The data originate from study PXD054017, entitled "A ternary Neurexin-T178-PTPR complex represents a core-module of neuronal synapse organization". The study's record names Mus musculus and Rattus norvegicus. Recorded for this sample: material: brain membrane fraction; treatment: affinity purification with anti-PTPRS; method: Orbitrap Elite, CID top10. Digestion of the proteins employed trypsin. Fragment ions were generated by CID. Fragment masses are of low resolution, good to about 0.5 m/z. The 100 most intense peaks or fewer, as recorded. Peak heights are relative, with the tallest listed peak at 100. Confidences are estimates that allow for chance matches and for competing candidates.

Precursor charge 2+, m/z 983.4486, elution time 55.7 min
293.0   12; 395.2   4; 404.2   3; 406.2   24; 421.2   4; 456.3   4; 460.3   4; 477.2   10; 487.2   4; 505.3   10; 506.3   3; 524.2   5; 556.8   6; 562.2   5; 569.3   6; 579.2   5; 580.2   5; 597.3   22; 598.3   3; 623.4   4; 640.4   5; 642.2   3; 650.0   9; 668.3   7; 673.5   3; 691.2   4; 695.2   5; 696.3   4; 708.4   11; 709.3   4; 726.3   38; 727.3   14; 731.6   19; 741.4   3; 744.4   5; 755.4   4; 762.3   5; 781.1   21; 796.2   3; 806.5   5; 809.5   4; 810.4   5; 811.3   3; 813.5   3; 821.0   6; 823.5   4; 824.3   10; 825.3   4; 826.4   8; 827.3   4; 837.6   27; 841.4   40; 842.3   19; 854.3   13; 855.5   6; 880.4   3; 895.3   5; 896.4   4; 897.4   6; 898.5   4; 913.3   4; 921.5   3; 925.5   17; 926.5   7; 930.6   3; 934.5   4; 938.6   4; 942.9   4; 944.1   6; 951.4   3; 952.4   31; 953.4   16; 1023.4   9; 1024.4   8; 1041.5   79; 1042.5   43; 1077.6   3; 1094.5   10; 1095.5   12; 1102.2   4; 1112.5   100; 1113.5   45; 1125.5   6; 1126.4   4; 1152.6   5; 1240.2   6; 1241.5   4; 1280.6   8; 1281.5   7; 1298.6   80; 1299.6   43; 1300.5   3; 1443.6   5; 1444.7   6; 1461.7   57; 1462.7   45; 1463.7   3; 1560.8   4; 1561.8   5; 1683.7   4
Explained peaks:
* 597.3 = y5
* 726.3 = y6 +E
* 841.4 = y7 +D
* 1041.5 = y9 +AE
* 1112.5 = y10 +A
* 556.8 = y10^2
* 1298.6 = y11 +W
* 650.0 = y11^2
* 1461.7 = y12 +Y
* 731.6 = y12^2
* 1560.8 = y13 +V
* 781.1 = y13^2
* 837.6 = y14^2 +L
* 293.0 = b2 +YE
* 406.2 = b3 +L
* 505.3 = b4 +V
* 668.3 = b5 +Y
* 854.3 = b6 +W
* 925.5 = b7 +A
* 1125.5 = b9 +AE
* 395.2 = y3-NH3
* 579.2 = y5-H2O
* 580.2 = y5-NH3
* 708.4 = y6-H2O
* 824.3 = y7-NH3
* 1023.4 = y9-H2O
* 1094.5 = y10-H2O
* 1095.5 = y10-NH3
* 1280.6 = y11-H2O
* 1443.6 = y12-H2O
* 1444.7 = y12-NH3
* 487.2 = b4-H2O
* 477.2 = a4
* 640.4 = a5
* 826.4 = a6
* 897.4 = a7
* 506.3 = b4+i
* 598.3 = y5+i
* 727.3 = y6+i
* 825.3 = y7-NH3+i
* 842.3 = y7+i
* 855.5 = b6+i
* 926.5 = b7+i
* 1042.5 = y9+i
* 1113.5 = y10+i
* 1126.4 = b9+i
* 1299.6 = y11+i
* 1462.7 = y12+i
Call: YELVYWAAEDEGQQHK - 99%
Modified residues: none
Mass error: -4.0 ppm
Explained intensity: 78%
Neutral mass: 1964.883 Da
Order taken from the database: Y1-E2, A8-E9, G12-K16